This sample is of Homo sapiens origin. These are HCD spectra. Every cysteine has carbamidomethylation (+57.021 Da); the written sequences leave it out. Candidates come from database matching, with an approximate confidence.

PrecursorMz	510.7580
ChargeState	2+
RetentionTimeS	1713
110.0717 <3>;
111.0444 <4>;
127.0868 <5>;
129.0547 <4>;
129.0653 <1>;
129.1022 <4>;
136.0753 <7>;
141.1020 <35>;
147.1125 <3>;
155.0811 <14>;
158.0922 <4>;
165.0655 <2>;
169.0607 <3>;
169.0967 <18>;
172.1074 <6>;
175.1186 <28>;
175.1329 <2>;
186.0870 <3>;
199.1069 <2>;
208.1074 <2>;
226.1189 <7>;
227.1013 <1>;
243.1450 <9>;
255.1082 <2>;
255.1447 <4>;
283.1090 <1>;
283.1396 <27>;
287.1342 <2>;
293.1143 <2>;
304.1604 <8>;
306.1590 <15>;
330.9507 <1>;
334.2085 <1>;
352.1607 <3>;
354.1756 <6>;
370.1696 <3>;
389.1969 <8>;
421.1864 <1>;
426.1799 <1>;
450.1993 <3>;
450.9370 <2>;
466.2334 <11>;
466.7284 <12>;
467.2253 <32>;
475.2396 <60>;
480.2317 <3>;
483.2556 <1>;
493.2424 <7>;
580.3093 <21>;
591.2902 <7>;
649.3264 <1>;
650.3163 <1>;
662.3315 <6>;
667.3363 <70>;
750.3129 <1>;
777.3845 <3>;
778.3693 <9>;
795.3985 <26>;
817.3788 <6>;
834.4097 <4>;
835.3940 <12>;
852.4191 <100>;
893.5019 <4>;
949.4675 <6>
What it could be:
  APGQSLYER: 0.99
PTMs: none
Elemental formula: C44H69N13O15
Monoisotopic mass: 1019.5036 Da
Error: -2.1 ppm
Matched intensity: 83%
Bonds covered: 8 of 8
From protein: Inactive peptidyl-prolyl cis-trans isomerase FKBP6 (FKBP6, O75344)
Species: Homo sapiens
Peak assignments:
- 127.09: int. PG-CO
- 136.08: immonium Y
- 141.10: a(2)
- 155.08: int. PG
- 158.09: y(1)-NH3
- 169.10: b(2)
- 175.12: y(1)
- 186.09: int. GQ
- 208.11: b(3)-H2O
- 226.12: b(3)
- 283.14: int. PGQ
- 287.13: y(2)-NH3
- 293.11: int. YE
- 304.16: y(2)
- 354.18: b(4)
- 370.17: int. PGQS
- 389.20: y(6)-H2O(2+)
- 450.20: y(3)-NH3
- 466.23: y(8)-H2O(2+)
- 466.73: y(8)-NH3(2+)
- 467.23: y(3)
- 475.24: y(8)(2+)
- 483.26: int. PGQSL
- 580.31: y(4)
- 649.33: y(5)-H2O
- 650.32: y(5)-NH3
- 667.34: y(5)
- 777.38: y(6)-H2O
- 778.37: y(6)-NH3
- 795.40: y(6)
- 834.41: y(7)-H2O
- 835.39: y(7)-NH3
- 852.42: y(7)
- 949.47: y(8)